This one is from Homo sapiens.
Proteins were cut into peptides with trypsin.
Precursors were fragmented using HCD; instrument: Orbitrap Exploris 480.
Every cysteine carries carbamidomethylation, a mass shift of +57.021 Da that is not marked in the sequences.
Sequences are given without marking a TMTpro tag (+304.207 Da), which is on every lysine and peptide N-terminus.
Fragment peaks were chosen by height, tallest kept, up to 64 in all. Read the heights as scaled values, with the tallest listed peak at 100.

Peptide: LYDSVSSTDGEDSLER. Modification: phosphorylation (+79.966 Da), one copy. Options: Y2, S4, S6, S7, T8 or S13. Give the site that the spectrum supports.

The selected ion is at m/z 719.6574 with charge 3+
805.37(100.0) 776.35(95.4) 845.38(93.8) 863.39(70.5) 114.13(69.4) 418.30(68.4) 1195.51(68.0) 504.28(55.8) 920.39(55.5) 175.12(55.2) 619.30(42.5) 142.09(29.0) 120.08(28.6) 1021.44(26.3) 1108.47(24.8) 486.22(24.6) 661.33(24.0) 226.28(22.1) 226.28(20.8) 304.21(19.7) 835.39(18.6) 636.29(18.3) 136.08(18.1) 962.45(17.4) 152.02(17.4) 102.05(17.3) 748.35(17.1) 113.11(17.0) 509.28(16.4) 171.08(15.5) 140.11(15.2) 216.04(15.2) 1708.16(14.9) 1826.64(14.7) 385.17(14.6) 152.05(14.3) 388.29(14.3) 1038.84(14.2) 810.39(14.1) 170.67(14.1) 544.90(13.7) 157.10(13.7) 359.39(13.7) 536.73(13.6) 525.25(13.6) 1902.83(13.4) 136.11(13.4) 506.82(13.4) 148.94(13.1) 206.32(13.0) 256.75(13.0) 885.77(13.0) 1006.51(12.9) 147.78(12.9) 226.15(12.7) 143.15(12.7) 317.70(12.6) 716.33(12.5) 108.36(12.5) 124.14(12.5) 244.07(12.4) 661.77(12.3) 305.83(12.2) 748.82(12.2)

Compatible with b2 at 661.33, y14^2 at 748.82 and b3 at 776.35: Y2. Not compatible: S4. Ion(s) b3 at 776.35, b4 at 863.39 and y11 at 1195.51: match for Y2, no match for S6. For b3 at 776.35, b4 at 863.39 and y11 at 1195.51, Y2 gives a match and placement on S7 gives none. It sits on Y2: LY[Phospho]DSVSSTDGEDSLER.

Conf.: 0.99
Peak labels: 175.12 y1; 504.28 y4; 619.30 y5; 748.35 y6; 805.37 y7; 920.39 y8; 1021.44 y9; 1108.47 y10; 1195.51 y11; 748.82 y14^2; 418.30 b1; 661.33 b2; 776.35 b3; 863.39 b4; 962.45 b5; 845.38 b4-H2O; 835.39 a4; 102.05 immonium E; 136.08 immonium Y; 216.04 immonium Y(ph)